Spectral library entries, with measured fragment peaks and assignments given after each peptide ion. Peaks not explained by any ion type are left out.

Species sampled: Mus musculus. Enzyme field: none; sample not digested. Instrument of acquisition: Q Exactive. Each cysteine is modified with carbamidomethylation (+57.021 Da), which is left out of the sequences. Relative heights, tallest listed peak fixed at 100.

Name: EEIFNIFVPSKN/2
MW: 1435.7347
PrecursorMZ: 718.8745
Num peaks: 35
102.056 12 a1
120.081 23 imm F
157.097 3 internal PS-CO
185.092 6 internal PS
197.129 4 internal VP
200.139 4 internal NI-CO
228.135 3 internal NI
231.098 11 a2
241.082 8 b2-H2O
259.092 29 b2
261.157 16 y2
262.119 10 internal FN
313.187 31 internal PSK
330.180 3 y3-H2O
348.188 7 y3
354.166 11 b3-H2O
372.177 8 b3
375.203 17 internal IFN
412.257 3 internal VPSK
427.231 5 y4-H2O
428.213 9 y4-NH3
445.241 100 y4
501.238 4 b4-H2O
522.270 3 internal FNIF
544.309 16 y5
615.277 5 b5-H2O
616.266 5 b5-NH3
633.283 4 b5
691.378 17 y6
728.361 17 b6-H2O
746.370 6 b6
804.463 7 y7
918.504 13 y8
1065.572 15 y9
1178.656 4 y10
Probability correct: 99%

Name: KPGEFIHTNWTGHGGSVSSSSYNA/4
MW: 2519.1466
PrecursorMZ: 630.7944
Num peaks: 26
102.055 6 imm E
110.071 12 imm H
120.080 9 imm F
136.075 100 imm Y
187.071 13 y2-NH3
204.097 15 y2
226.154 4 b2
278.113 6 internal YN
350.134 6 y3-NH3
809.427 7 b7
810.402 3 b15++
903.442 5 b17++
1024.515 3 b9
1505.724 8 b13
1619.767 4 b15
1688.780 21 b16-H2O
1706.800 31 b16
1777.867 16 a17
1787.849 26 b17-H2O
1805.868 16 b17
1874.892 52 b18-H2O
1892.892 42 b18
2048.944 44 b20-H2O
2066.988 4 b20
2135.972 51 b21-H2O
2153.988 9 b21
Probability correct: 99%

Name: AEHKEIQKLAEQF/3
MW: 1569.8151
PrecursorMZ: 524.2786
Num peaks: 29
102.056 20 imm E
110.072 34 imm H
120.081 100 imm F
157.133 4 internal LA-CO
166.086 72 y1
173.092 28 a2
185.129 5 internal LA
201.087 20 b2
266.161 9 internal HK
276.134 9 y2-H2O
277.118 30 y2-NH3
320.135 4 b3-H2O
338.146 15 b3
466.238 7 b4
595.292 15 b5
680.372 13 a6
690.364 5 b6-H2O
708.368 12 b6
836.426 14 b7
964.517 15 b8
1059.599 16 b9-H2O
1077.610 39 b9
1148.649 26 b10
1259.678 17 b11-H2O
1277.691 40 b11
1353.717 34 y11-NH3
1370.738 17 y11
1388.717 27 b12-NH3
1405.744 39 b12
Probability correct: 99%

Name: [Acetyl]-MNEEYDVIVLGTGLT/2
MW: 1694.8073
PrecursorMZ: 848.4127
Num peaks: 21
120.066 18 y1
136.076 10 imm Y
146.063 22 a1
174.058 43 b1
198.088 10 internal GTG-H2O
216.097 21 internal GTG
233.150 10 y2
272.160 43 y3-H2O
288.101 54 b2
329.182 31 internal LGTG
373.134 46 internal NEE
378.164 8 internal YDV
417.144 69 b3
430.230 17 y5-H2O
543.313 8 y6-H2O
546.188 100 b4
561.321 13 y6
709.248 30 b5
824.267 43 b6
923.340 38 b7
1522.756 8 y14
Probability correct: 99%

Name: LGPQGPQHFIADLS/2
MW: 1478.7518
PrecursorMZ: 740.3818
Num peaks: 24
101.069 8 imm Q
110.072 20 imm H
120.081 33 imm F
171.112 5 b2
201.123 11 y2-H2O
219.133 9 y2
283.140 7 internal GPQ
300.155 8 internal IAD
396.224 5 b4
645.307 4 internal PQGPQH
665.353 3 y6
802.400 4 y7
815.411 9 b8
934.485 18 a9
962.483 32 b9
1027.506 4 y9
1075.563 32 b10
1084.549 5 y10
1146.610 10 b11
1243.616 5 b12-H2O
1261.629 100 b12
1309.657 11 y12
1346.713 8 a13
1374.714 5 b13
Probability correct: 99%